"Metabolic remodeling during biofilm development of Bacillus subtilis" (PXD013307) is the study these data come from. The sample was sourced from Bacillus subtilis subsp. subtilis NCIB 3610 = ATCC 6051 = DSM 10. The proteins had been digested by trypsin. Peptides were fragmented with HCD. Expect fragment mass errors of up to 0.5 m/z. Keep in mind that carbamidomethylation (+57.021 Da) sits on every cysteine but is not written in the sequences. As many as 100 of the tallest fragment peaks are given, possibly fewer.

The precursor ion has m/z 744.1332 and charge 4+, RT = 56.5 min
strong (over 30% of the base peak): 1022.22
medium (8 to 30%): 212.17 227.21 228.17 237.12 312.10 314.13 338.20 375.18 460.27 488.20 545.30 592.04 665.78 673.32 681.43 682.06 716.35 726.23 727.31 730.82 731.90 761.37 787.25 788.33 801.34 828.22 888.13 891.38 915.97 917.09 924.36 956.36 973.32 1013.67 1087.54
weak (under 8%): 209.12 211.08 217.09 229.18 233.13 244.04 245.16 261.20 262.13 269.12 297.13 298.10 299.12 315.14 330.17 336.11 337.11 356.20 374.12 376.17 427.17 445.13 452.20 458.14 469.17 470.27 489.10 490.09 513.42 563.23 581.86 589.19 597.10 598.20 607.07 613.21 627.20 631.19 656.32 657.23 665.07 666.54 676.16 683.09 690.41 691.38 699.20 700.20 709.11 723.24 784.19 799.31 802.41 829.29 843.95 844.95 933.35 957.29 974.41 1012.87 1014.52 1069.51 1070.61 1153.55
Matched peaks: b3 at 375.18; b2 at 228.17; y17^3+ at 681.43; y15^2+ at 915.97; y11^2+ at 730.82; y16^2+ at 973.32; y18^2+ at 1087.54; y7 at 956.36; b5 at 545.30; b6 at 673.32; y6 at 828.22; y2 at 312.10; y12^2+ at 787.25; b7 at 801.34; a4 at 460.27; y14^3+ or y9^2+ at 592.04; b4 at 488.20; y13^2+ at 843.95; y5 at 691.38; b3 isotope at 376.17; y6 isotope at 829.29; b4-H2O at 470.27; y8 at 1069.51; y7 isotope at 957.29; y4 at 563.23; b2-NH3 at 211.08
Suggested sequence: INFIGQQMPNGSLLMFLIQHQNHHR - confident
Calculated monoisotopic mass: 2972.5014 Da | Precursor error: +0.8 ppm | Protein match: Uncharacterized protein YrdA (yrdA, O07079) | Protein positions: 108-132 | Observed mass: 2972.504 Da | Order not fixed by the main ion series: I1-N2, G11-S12, M15-L17, N22-H23, H24-R25